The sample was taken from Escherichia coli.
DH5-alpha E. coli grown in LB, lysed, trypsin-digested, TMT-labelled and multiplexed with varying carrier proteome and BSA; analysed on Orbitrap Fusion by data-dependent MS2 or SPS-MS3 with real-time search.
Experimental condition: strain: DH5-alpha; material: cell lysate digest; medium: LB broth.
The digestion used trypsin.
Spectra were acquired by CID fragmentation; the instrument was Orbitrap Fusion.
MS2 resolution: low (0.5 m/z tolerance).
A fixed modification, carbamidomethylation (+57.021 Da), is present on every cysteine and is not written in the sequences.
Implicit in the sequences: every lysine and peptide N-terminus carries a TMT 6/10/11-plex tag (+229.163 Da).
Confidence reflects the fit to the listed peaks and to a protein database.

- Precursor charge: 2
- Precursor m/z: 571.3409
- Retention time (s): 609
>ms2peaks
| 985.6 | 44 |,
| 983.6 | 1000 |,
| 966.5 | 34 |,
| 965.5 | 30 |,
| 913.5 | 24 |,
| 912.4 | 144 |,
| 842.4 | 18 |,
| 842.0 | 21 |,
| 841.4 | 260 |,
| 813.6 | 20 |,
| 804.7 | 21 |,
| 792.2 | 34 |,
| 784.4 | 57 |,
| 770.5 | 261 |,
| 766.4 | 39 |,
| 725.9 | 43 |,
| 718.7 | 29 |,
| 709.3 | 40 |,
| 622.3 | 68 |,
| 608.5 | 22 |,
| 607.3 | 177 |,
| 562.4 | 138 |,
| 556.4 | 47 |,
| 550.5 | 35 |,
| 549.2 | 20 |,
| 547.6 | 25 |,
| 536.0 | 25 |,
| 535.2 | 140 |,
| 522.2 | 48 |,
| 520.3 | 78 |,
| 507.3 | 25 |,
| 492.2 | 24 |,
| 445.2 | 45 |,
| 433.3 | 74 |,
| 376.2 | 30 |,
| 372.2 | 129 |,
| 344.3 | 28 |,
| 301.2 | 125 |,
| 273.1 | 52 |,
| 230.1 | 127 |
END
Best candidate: AAYSSGK
Estimated confidence: confident
Precursor mass error: +11.2 ppm
Matched intensity: 48%
Bonds covered: 6 of 6
Protein: Bifunctional aldehyde-alcohol dehydrogenase AdhE (adhE, P0A9Q8)
Precursor neutral mass: 1140.667 Da
Order not fixed by the main ion series: none
Annotated peaks: 770.5: y5; 841.4: y6; 607.3: y4; 535.2: b3; 562.4: precursor-H2O(2+); 372.2: b2; 301.2: b1; 520.3: y3; 433.3: y2; 622.3: b4; 273.1: a1; 709.3: b5; 766.4: b6; 376.2: y1; 344.3: a2; 536.0: b3+i; 507.3: a3; 608.5: y4+i